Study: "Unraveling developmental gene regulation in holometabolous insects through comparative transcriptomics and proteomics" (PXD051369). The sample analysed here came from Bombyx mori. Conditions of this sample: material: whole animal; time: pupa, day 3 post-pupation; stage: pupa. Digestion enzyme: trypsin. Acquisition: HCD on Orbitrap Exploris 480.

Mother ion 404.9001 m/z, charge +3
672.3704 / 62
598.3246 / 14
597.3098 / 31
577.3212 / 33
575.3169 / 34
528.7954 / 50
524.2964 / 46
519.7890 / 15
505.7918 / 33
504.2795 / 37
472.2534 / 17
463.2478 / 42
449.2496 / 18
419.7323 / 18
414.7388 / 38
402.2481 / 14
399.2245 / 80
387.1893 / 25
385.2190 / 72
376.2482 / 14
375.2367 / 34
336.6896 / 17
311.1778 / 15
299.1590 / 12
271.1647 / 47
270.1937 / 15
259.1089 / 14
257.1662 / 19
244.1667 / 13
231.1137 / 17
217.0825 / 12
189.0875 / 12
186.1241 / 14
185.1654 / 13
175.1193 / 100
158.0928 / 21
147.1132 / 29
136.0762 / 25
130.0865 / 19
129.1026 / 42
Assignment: RLDRPAESLR
How sure: confident, 99%
Other possibilities: n/a
Modifications: none
Molecular formula: C50H89N19O16
Precursor error: +4.1 ppm
Bonds covered: 9 of 9
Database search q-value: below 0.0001
Observed mass: 1211.678 Da
Order taken from the database: none
Ions assigned:
- y(1), 175.1193
- y(3), 375.2367
- y(4), 504.2795
- y(5), 575.3169
- y(6), 672.3704
- y(6)²⁺, 336.6896
- y(7)²⁺, 414.7388
- y(8)²⁺, 472.2534
- y(9)²⁺, 528.7954
- b(2), 270.1937
- b(3), 385.2190
- b(4)²⁺, 271.1647
- b(7)²⁺, 419.7323
- b(8)²⁺, 463.2478
- b(9)²⁺, 519.7890
- y(1)-NH3, 158.0928
- b(4)-NH3, 524.2964
- b(5)-NH3²⁺, 311.1778
- parent-NH3³⁺, 399.2245
- int. ES-CO, 189.0875
- int. ES, 217.0825